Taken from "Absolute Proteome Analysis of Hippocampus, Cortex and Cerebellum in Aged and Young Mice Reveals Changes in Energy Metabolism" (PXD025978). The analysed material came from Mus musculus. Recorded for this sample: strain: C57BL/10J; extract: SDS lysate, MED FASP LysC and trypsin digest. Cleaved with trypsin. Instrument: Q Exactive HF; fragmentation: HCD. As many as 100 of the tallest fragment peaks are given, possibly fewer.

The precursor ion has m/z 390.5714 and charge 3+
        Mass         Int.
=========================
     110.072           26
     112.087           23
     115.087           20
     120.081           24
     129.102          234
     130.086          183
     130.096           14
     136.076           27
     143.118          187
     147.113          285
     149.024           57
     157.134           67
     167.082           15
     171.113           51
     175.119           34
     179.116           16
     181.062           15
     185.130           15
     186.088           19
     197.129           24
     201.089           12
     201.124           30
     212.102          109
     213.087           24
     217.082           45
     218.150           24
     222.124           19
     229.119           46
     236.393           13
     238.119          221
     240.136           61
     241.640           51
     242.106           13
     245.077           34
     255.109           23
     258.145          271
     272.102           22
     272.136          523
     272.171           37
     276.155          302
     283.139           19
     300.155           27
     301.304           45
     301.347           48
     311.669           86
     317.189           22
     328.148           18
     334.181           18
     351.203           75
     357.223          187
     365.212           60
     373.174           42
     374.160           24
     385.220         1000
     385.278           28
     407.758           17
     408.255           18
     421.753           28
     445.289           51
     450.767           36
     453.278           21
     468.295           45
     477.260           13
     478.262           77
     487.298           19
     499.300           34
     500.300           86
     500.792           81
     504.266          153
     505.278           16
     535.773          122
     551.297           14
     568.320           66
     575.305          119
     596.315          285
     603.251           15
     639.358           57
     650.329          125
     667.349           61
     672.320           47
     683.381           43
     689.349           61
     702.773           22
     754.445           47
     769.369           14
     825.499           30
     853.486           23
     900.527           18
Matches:
1. AVVEGRLQVAK (prob. 90%)
Formula: C51H92N16O15 | Monoisotopic mass: 1168.6928 Da | Bonds covered: 5 of 10 | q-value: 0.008 | Source protein: UPF0696 protein C11orf68 homolog (Bles03, Q8VD62) | Position in protein: 196-206 | Residues whose order the peaks leave open: A1-V2, E4-Q8
Ion assignments: 112.087 = imm R-17 | 129.102 = y1-18 | 130.086 = y1-17 | 143.118 = a2 | 147.113 = y1 | 171.113 = b2 | 201.124 = y2-17 | 218.150 = y2 | 450.767 = y8^2 | 500.300 = y9^2 | 825.499 = a8 | 853.486 = b8 | 900.527 = y8